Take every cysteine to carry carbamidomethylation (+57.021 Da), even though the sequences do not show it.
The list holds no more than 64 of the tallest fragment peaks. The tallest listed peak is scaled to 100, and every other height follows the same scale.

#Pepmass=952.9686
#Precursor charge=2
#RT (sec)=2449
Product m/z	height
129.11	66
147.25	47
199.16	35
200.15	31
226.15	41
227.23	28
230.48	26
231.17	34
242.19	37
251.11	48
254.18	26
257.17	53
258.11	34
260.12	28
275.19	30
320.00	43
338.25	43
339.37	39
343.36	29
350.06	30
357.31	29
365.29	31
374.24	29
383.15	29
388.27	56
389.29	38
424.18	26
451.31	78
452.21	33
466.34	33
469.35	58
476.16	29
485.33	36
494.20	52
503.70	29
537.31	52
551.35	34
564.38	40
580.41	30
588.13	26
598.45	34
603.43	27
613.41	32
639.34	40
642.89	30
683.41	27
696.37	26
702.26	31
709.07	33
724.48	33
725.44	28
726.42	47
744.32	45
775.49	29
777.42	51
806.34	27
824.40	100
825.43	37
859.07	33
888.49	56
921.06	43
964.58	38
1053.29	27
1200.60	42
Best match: KDIHFM(ox)PCSGLTGANIK
Conf.: 50%
Alternatives: KDIHFM(ox)PCSGLTGANLK (prob. 50%)
Measured neutral mass: 1903.923 Da
Annotation, assuming the first: 147.25 y1; 260.12 y2; 374.24 y3; 603.43 y6; 357.31 b3; 494.20 b4; 129.11 y1-H2O; 242.19 y2-H2O; 226.15 b2-H2O; 476.16 b4-H2O

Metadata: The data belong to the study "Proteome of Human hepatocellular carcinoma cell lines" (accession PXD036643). The sample was obtained from Homo sapiens. Sample details: run type: fraction series; strain: HCCLM3; material: cultured cells; health: hepatocellular carcinoma; medium: DMEM with 10% fetal bovine serum; extract: whole-cell lysate tryptic peptides, high-pH reversed-phase fractionated; fraction: 6. Enzyme: trypsin. Instrument: Q Exactive HF (fragmentation by HCD). Fragments were measured at unit resolution, so match them within 0.5 m/z.